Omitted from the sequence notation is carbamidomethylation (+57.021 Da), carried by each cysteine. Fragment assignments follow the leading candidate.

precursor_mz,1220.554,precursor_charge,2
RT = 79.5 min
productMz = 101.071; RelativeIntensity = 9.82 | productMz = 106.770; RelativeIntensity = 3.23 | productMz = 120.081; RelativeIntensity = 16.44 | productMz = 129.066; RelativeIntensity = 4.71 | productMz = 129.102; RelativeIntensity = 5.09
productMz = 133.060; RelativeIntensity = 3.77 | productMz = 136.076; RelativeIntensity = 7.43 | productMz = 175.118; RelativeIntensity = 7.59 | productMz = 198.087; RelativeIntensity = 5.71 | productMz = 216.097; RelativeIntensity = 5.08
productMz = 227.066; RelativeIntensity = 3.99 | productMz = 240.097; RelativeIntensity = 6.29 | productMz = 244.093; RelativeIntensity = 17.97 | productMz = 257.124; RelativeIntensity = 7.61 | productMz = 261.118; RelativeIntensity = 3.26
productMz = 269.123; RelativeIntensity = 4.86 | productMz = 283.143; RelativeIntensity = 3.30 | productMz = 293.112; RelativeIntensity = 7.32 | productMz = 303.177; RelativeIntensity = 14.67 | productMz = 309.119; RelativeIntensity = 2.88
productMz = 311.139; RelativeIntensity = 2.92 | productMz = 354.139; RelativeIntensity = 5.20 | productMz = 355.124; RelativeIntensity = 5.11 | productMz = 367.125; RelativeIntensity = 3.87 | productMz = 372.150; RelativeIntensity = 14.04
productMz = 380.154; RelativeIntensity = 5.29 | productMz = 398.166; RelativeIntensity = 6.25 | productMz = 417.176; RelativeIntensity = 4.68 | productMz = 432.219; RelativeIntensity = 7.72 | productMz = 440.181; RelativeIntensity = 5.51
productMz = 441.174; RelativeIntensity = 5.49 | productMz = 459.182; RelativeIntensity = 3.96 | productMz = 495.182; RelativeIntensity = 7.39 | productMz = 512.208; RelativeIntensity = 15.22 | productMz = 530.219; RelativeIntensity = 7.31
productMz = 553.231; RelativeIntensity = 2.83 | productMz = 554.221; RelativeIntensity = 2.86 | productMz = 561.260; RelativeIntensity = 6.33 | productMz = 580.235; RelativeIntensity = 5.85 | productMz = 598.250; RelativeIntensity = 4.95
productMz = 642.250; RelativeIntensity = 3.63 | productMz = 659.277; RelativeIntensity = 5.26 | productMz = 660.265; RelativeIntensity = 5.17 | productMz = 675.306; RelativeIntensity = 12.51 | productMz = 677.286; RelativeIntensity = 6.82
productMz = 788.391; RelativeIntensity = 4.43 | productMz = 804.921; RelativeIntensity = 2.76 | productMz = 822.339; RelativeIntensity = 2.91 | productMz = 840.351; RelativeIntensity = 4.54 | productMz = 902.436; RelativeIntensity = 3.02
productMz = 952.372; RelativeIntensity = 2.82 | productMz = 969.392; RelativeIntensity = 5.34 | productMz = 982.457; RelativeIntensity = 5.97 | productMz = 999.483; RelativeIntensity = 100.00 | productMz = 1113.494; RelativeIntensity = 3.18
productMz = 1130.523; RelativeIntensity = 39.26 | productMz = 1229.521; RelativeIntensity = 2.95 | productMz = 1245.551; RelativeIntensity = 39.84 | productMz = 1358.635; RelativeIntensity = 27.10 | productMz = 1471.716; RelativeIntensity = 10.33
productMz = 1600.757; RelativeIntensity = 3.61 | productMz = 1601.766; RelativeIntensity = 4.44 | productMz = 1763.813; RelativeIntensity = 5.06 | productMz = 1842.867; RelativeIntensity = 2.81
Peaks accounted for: 175.118 y1, 303.177 y2, 432.219 y3, 561.260 y4, 675.306 y5, 788.391 y6, 902.436 y7, 999.483 y8, 1130.523 y9, 1245.551 y10, 1358.635 y11, 1471.716 y12, 1600.757 y13, 1763.813 y14, 244.093 b2, 372.150 b3, 459.182 b4, 530.219 b5, 677.286 b6, 840.351 b7, 969.392 b8, 982.457 y8-NH3, 1113.494 y9-NH3, 227.066 b2-NH3, 354.139 b3-H2O, 355.124 b3-NH3, 441.174 b4-H2O, 512.208 b5-H2O, 659.277 b6-H2O, 660.265 b6-NH3, 822.339 b7-H2O, 952.372 b8-NH3, 216.097 a2, 257.124 QQ internal, 283.143 FY-CO internal, 293.112 YE internal, 311.139 FY internal, 440.181 FYE internal, 101.071 Imm-Q, 120.081 Imm-F, 136.076 Imm-Y, 1601.766 y13 isotope
Peptide: DQQSAFYEILN(+0.98)MPNLNEEQR, 99%
Mods: deamidation on N11
Intensity explained: 83%
Backbone bonds with an ion: 18 of 19
Taxon: Staphylococcus aureus
Precursor neutral mass: 2439.093 Da
Order not fixed by the main ion series: D1-Q2

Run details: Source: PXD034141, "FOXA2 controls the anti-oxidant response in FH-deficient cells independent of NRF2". Species: Mus musculus. The sample: strain: Fh1-/- clone 1 cell line; material: cells; genotype: Fh1 knockout; time: 48 hours culture; extract: RIME immunoprecipitation, on-bead tryptic digest. Digestion enzyme: trypsin. How were the spectra acquired? On Q Exactive HF, using HCD.